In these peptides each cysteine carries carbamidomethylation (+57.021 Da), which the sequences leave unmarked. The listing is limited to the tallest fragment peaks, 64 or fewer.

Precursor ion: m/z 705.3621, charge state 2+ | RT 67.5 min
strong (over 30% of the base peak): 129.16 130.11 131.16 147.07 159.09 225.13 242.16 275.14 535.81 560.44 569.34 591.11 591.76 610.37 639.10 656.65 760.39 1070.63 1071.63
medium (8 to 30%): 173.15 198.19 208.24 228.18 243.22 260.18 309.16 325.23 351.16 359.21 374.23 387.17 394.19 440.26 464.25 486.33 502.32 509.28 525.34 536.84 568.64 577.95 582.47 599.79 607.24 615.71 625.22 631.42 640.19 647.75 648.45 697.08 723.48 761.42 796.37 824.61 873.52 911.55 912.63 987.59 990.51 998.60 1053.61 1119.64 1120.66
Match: LQT[Phospho]NLEEQVKK (very high, 99%)
Modifications: phosphorylation on T3
Backbone bonds with an ion: 9 of 10
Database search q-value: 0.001
Protein match: Quinidine resistance protein 3 (QDR3, P38227)
Neutral mass: 1408.710 Da
Order taken from the database: L1-Q2
What each peak is: 129.16 [y1-H2O] | 1070.63 [y9-H3PO4] | 147.07 [y1] | 242.16 [b2] | 760.39 [y6] | 1071.63 [y9-H3PO4 M+1] | 275.14 [y2] | 656.65 [parent-H3PO4^2] | 225.13 [b2-NH3] | 535.81 [y9-H3PO4^2] | 987.59 [y8] | 873.52 [y7] | 325.23 [b3-H3PO4] | 502.32 [y4] | 374.23 [y3] | 631.42 [y5] | 761.42 [y6 M+1] | 599.79 [y10-H3PO4^2] | 509.28 [a4]

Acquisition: The sample was sourced from Saccharomyces cerevisiae. Enzyme used for proteolysis: trypsin. Acquired on Orbitrap Fusion Lumos. Fragment m/z values are accurate only to about 0.5.